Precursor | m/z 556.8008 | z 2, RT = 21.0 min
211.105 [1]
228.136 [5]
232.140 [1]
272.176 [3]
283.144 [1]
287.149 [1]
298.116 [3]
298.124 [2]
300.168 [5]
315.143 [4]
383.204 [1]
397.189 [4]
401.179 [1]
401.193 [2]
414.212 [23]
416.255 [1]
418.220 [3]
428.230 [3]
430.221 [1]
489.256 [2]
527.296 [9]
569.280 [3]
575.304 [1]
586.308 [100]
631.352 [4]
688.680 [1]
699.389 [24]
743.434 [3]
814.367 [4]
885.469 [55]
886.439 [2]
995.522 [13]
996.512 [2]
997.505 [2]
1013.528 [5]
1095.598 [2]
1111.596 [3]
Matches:
  VQWLPAWGR | firm, 99%
Modifications: none
Chemical formula: C54H77N15O11
Monoisotopic mass: 1111.5927 Da
Precursor error: -5.1 ppm
Intensity explained: 85%
Bond coverage: 7 of 8
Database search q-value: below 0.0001
Taxon: Akkermansia muciniphila
Measured neutral mass: 1111.587 Da
Order taken from the database: G8-R9
Fragment matches: 211.11: b2-NH3, 228.14: b2, 232.14: y2, 272.18: int WL-CO, 287.15: int QW-CO, 300.17: int WL, 315.14: int QW, 397.19: b3-NH3, 401.19: y3-NH3, 414.21: b3, 418.22: y3, 428.23: int QWL, 489.26: y4, 527.30: b4, 569.28: y5-NH3, 586.31: y5, 699.39: y6, 885.47: y7, 996.51: y8-NH3, 1013.53: y8

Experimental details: Sample organism: Akkermansia muciniphila ATCC BAA-835. Sample details: strain: ATCC BAA-835; treatment: monoculture; medium: BHI base medium; material: cell pellet; time: 24 h. Enzyme: trypsin. For these measurements the instrument was timsTOF Pro.